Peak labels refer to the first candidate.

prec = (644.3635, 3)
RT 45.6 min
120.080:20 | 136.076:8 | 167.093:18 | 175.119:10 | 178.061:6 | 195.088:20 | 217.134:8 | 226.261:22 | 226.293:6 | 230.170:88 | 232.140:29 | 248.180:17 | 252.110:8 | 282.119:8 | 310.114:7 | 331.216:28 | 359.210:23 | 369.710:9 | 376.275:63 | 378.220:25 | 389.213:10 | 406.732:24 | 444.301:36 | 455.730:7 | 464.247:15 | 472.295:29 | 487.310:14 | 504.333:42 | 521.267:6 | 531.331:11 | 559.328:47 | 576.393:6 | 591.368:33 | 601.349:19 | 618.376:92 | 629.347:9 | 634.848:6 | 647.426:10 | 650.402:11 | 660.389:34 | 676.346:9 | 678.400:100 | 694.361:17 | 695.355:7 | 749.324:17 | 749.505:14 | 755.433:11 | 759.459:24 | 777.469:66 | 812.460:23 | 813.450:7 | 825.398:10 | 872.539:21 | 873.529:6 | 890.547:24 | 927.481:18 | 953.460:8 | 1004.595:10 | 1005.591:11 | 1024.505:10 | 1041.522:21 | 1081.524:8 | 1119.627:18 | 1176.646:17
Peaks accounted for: y1 376.275 | y2 504.333 | y3 618.376 | y4 755.433 | y4++ 378.220 | y5 812.460 | y5++ 406.732 | y6 927.481 | y6++ 464.247 | y7 1041.522 | y7++ 521.267 | b1 331.216 | b2 444.301 | b3 591.368 | b4 678.400 | b5 777.469 | b6 890.547 | b7 1004.595 | b8 1119.627 | b9 1176.646 | y2-NH3 487.310 | y3-NH3 601.349 | y4-NH3++ 369.710 | y6-NH3++ 455.730 | y7-NH3 1024.505 | b4-H2O 660.389 | b5-H2O 759.459 | b6-H2O 872.539 | a4 650.402 | int. GH-CO 167.093 | int. GH 195.088 | int. HN 252.110 | int. N[+0.9840]GH 310.114 | immonium F 120.080 | intact tag 230.170 | b7 isotope 1005.591
Call: [+229.1629]-TLFSVINN[+0.9840]GHNQK[+229.1629] - 99%
Elemental formula: C80[13C]8H141N21[15N]2O25
Precursor mass error: +0.4 ppm
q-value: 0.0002
Source protein: Sister chromatid cohesion protein PDS5 homolog B (PDS5B, Q9NTI5)
Precursor neutral mass: 1930.069 Da

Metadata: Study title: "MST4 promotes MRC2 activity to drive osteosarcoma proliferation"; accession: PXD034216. The specimen is from Homo sapiens. Experimental condition: strain: SaOS-2; material: osteosarcoma cells; tmt mix: MST4 overexpression and empty vector control, three replicates each. Proteins were proteolysed with trypsin. Precursors were fragmented using HCD; instrument: Orbitrap Fusion.